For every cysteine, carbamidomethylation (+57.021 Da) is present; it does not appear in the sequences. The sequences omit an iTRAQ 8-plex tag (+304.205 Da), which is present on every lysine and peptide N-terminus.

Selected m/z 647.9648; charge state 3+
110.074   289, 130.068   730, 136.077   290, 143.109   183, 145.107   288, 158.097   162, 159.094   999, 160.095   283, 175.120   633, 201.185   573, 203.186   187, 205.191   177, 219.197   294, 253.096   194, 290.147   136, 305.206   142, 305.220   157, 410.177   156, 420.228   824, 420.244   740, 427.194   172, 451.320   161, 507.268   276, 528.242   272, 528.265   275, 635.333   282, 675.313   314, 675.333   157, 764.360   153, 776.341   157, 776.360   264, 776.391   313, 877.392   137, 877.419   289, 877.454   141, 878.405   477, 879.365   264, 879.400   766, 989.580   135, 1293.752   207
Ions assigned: 175.120 = y1, 290.147 = y2, 528.242 = y4, 675.313 = y5, 776.360 = y6, 877.419 = y7, 420.244 = b1, 507.268 = b2, 635.333 = b3, 764.360 = b4, 879.400 = b5, 410.177 = y3-NH3, 110.074 = imm(H), 159.094 = imm(W)
Peptide matches: {"DSQEDWTTFTHDR": "high"}
Molecular formula: C76[13C]7H120N23[15N]O30
Monoisotopic mass: 1940.8807 Da
Bond coverage: 11 of 12
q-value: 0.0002
From protein: Phosphatidylinositol 3,4,5-trisphosphate 5-phosphatase 2 (INPPL1, A0ABI8A7U2)
Position in protein: 357-369
Neutral mass: 1940.873 Da

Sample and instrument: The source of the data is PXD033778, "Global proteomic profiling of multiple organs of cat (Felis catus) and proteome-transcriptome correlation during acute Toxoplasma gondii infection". The sample was prepared from Felis catus. The peptides result from digestion with trypsin. Acquisition instrument: TripleTOF 5600.